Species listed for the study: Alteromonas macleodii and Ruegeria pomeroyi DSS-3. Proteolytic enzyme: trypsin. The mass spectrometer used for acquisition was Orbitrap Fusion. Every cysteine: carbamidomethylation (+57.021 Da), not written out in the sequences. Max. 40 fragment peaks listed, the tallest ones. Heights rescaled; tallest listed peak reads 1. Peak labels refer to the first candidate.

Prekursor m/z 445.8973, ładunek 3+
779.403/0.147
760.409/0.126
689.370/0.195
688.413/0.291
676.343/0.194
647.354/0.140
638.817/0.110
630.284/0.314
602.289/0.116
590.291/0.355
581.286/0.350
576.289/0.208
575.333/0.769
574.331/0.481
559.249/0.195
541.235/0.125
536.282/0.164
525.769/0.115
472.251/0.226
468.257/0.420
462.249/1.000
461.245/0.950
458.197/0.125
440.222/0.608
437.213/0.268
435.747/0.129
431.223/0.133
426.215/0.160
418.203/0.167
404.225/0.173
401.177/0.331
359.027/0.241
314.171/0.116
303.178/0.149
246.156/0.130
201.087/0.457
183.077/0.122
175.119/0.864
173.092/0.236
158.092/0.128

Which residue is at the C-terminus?
R, that is, arginine.

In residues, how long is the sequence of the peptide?
It has 11 residues.

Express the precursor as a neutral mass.
By the relation M = (m/z − 1.00728) × 3, M is 1334.670 Da.

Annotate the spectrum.
ion	m/z
y1-NH3	158.092
int(TA)	173.092
y1	175.119
b3	401.177
y3	437.213
parent-NH3(3+)	440.222
b4	458.197
y8(2+)	468.257
y9(2+)	525.769
b5-H2O	541.235
b5	559.249
y4-NH3	576.289
b10(2+)	581.286
y10(2+)	590.291
a6	602.289
b6	630.284
y5-NH3	689.370
y6-NH3	760.409

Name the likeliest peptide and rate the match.
REDGTAIRFDR
Confidence: very strong

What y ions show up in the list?
y1, y3, y8, y9 and y10.

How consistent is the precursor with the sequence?
Error in ppm: +0.7 (calculated m/z 445.8970).

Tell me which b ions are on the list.
b3, b4, b5, b6 and b10.

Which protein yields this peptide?
Large ribosomal subunit protein uL14 (rplN, Q5LW48, Ruegeria pomeroyi), residues 71 to 81.